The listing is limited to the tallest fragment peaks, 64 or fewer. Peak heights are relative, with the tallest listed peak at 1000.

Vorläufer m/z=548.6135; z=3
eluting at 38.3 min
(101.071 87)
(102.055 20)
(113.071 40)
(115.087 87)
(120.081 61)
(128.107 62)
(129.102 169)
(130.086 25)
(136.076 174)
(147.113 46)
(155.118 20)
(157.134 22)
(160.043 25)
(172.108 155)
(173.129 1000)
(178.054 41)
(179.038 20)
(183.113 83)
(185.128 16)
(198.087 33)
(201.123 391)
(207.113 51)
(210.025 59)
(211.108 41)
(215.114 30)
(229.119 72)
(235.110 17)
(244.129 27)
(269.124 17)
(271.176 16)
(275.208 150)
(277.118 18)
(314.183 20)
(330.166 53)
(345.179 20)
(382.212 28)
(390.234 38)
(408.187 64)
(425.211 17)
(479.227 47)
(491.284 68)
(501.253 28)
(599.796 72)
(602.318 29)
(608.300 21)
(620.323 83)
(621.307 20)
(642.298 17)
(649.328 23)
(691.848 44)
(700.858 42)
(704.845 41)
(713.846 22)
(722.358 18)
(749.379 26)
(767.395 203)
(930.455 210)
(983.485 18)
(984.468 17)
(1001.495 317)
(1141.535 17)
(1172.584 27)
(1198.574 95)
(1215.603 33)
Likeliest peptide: TVEVGR(cit)AYFETDKK
Confidence: fairly confident
Mass error: -1.0 ppm; Share of listed intensity explained: 78%; Cleavages seen: 11 of 13; Order not shown by the fragments: T1-V2, G5-R6
Ion assignments: 102.055 imm(E), 120.081 imm(F), 129.102 y1-H2O+, 130.086 y1-NH3+, 136.076 imm(Y), 147.113 y1+, 173.129 a2+, 183.113 b2-H2O+, 201.123 b2+, 207.113 internal AY-CO, 211.108 internal VE-H2O, 215.114 internal GR(cit), 229.119 internal VE, 235.110 internal AY, 244.129 internal DK, 275.208 y2+, 277.118 internal FE, 314.183 internal VGR(cit), 330.166 b3+, 345.179 internal TDK, 390.234 y3+, 491.284 y4+, 501.253 y8++, 599.796 y10-NH3++, 602.318 y5-H2O+, 608.300 y10++, 620.323 y5+, 649.328 y11-NH3++, 713.846 y12-NH3++, 722.358 y12++, 767.395 y6+, 930.455 y7+, 983.485 y8-H2O+, 984.468 y8-NH3+, 1001.495 y8+, 1198.574 y10-NH3+, 1215.603 y10+

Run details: The proteins were cleaved with trypsin. The instrument was Q Exactive, and the fragmentation method was HCD.